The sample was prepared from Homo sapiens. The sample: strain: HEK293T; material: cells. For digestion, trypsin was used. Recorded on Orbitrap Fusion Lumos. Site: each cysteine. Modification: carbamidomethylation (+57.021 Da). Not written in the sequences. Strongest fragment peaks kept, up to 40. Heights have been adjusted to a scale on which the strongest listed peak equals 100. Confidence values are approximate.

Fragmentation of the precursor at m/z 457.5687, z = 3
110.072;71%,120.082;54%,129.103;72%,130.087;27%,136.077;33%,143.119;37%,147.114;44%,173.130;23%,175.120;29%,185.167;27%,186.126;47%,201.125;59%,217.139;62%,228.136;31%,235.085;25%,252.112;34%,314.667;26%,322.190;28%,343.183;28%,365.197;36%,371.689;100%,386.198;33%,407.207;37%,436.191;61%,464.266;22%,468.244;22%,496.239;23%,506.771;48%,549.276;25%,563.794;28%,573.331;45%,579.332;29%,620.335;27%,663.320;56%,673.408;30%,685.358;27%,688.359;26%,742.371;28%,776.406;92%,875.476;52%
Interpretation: MLNHVLNICEK
Confidence in the match: 0.99
Modifications: only the fixed ones
Molecular formula: C58H99N17O17S2
Calculated monoisotopic mass: 1369.6846 Da
Precursor mass error: -0.3 ppm
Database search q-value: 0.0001
Source protein: N-alpha-acetyltransferase 50 (NAA50, Q9GZZ1)
Position in protein: 92-102
Neutral mass: 1369.684 Da
Residues the ladder does not order: C9-E10
Ions assigned:
* 147.114 = y1 +K
* 436.191 = y3 +CE
* 549.276 = y4 +I
* 663.320 = y5 +N
* 776.406 = y6 +L
* 875.476 = y7 +V
* 506.771 = y8^2 +H
* 563.794 = y9^2 +N
* 620.335 = y10^2 +L
* 496.239 = b4
* 129.103 = y1-H2O
* 130.087 = y1-NH3
* 217.139 = a2
* 468.244 = a4
* 365.197 = int LNH
* 464.266 = int LNHV
* 110.072 = imm H